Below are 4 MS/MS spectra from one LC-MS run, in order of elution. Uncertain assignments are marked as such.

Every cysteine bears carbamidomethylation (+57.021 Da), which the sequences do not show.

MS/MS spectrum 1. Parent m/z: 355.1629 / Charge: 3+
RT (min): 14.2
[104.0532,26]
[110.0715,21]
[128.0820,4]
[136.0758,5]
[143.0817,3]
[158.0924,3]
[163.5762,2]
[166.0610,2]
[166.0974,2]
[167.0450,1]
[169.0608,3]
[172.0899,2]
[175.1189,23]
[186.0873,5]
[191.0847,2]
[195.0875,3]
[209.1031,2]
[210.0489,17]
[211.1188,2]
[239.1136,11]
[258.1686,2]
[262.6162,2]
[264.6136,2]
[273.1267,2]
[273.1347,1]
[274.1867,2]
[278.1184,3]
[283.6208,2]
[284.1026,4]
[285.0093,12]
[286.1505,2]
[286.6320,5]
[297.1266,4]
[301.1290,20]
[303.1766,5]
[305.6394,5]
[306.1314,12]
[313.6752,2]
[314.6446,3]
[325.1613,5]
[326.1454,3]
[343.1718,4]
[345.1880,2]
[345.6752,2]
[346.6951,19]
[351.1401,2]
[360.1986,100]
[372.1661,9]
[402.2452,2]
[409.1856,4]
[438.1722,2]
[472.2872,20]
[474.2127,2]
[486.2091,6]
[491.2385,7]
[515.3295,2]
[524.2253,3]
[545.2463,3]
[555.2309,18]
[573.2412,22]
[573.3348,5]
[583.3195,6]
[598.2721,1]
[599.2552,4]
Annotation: y1 at 175.12, y2 at 303.18, y3 at 360.20, y4 at 491.24, b2 at 301.13, b3 at 372.17, b4 at 486.21, b5 at 573.24, y1-NH3 at 158.09, y2-NH3 at 286.15, y3-NH3 at 343.17, y3-NH3 2+ at 172.09, y4-NH3 at 474.21, b5-H2O at 555.23, b5-H2O 2+ at 278.12, a2 at 273.13, a5 at 545.25, int(AN) at 186.09, int(HA) at 209.10, M immonium at 104.05, H immonium at 110.07, Y immonium at 136.08
Call: YHANSMGQR, probability 99%
Chemical formula: C43H66N16O14S | Precursor error: +0.3 ppm | Matched intensity: 60% | Protein's organism: Homo sapiens

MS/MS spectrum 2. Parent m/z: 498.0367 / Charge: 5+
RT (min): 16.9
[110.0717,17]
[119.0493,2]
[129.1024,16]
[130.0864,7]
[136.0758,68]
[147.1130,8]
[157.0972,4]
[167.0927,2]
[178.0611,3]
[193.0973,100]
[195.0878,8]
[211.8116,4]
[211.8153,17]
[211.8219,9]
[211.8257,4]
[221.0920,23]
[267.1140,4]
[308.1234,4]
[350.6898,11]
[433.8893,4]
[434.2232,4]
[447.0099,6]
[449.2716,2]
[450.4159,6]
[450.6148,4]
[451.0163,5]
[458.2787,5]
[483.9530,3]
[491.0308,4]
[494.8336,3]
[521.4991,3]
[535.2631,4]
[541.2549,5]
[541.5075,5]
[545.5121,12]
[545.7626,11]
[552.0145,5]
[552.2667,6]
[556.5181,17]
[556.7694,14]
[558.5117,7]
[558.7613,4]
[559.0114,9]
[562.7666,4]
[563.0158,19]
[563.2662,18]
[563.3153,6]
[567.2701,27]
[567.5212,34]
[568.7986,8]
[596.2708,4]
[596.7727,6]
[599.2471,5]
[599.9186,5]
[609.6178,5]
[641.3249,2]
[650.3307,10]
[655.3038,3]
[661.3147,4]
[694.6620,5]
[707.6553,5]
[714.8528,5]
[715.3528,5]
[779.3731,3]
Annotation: y1 at 147.11, y4 at 449.27, y5 at 563.32, y6 2+ at 350.69, y10 2+ at 568.80, y11 2+ at 650.33, y11 3+ at 433.89, y12 2+ at 714.85, y13 2+ at 779.37, b2 at 221.09, b3 at 308.12, y1-H2O at 129.10, y1-NH3 at 130.09, y11-H2O 2+ at 641.32, a2 at 193.10, H immonium at 110.07, Y immonium at 136.08, y11 3+ iso1 at 434.22, y12 2+ iso1 at 715.35
Call: GYSPTHREEEYGKNHHNSSKK picked at isotope +1, probability 90%
Chemical formula: C105H157N35O36 | Matched intensity: 47% | Protein's organism: Homo sapiens

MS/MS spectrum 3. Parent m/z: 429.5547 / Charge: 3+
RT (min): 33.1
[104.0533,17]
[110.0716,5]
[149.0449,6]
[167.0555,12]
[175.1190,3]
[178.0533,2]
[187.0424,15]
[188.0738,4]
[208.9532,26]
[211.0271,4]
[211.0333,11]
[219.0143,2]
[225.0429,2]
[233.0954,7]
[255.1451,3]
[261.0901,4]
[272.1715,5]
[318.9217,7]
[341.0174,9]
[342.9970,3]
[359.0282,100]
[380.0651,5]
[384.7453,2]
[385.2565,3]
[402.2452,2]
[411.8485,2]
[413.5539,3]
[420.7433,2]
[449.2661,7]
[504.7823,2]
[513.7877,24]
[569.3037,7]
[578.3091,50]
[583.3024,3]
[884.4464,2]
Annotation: y1 at 175.12, y2 at 272.17, y3 at 385.26, y6 2+ at 384.75, y7 2+ at 449.27, y8 2+ at 513.79, y9 2+ at 578.31, b2 at 261.09, y2-NH3 at 255.15, y8-H2O 2+ at 504.78, y9-H2O 2+ at 569.30, a2 at 233.10, M immonium at 104.05
Call: MEEERNIIPR, probability 99%
Chemical formula: C53H91N17O18S | Precursor error: -2.0 ppm | Matched intensity: 37% | Protein's organism: Homo sapiens

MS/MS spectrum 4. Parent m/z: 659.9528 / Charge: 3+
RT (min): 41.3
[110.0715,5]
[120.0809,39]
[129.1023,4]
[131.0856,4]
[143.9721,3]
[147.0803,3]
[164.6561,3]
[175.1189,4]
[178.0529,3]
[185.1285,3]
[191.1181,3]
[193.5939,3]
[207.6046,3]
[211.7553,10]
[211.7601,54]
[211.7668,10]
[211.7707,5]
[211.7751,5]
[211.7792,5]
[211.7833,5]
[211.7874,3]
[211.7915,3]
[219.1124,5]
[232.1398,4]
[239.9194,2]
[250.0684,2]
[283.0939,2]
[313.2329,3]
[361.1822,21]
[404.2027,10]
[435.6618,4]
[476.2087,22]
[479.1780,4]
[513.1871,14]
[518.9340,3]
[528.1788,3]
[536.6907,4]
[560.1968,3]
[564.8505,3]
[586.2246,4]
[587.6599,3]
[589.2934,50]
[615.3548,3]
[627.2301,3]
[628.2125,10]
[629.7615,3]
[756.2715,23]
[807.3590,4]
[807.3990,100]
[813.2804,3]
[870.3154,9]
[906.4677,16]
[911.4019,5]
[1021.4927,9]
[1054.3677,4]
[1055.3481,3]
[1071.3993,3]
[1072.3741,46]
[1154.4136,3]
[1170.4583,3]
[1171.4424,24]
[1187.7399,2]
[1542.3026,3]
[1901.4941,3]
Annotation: y1 at 175.12, y2 at 232.14, y3 at 361.18, y4 at 476.21, y5 at 589.29, y7 at 807.40, y7 2+ at 404.20, y8 at 906.47, y9 at 1021.49, b4 at 513.19, b5 at 628.21, b6 at 756.27, b7 at 870.32, b7 2+ at 435.66, b8 2+ at 479.18, b9 at 1072.37, b9 2+ at 536.69, b10 at 1171.44, b10 2+ at 586.22, b9-H2O at 1054.37, b9-NH3 at 1055.35, b9-NH3 2+ at 528.18, b10-NH3 at 1154.41, int(AL) at 185.13, int(FA-CO) at 191.12, int(FA) at 219.11, H immonium at 110.07, F immonium at 120.08
Call: HSCQN[Deamidated]QNSDVFALDEGR, probability 70%; or HSCQNQ[Deamidated]NSDVFALDEGR, probability 30%
Protein's organism: Homo sapiens

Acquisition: Species of origin: Homo sapiens. Sample details: strain: U2OS; material: cells; extract: SUMO-modified peptides enriched; method: Q Exactive HF, fractionated; fraction: fraction 1. The peptides result from digestion with trypsin. MS/MS fragmentation: HCD.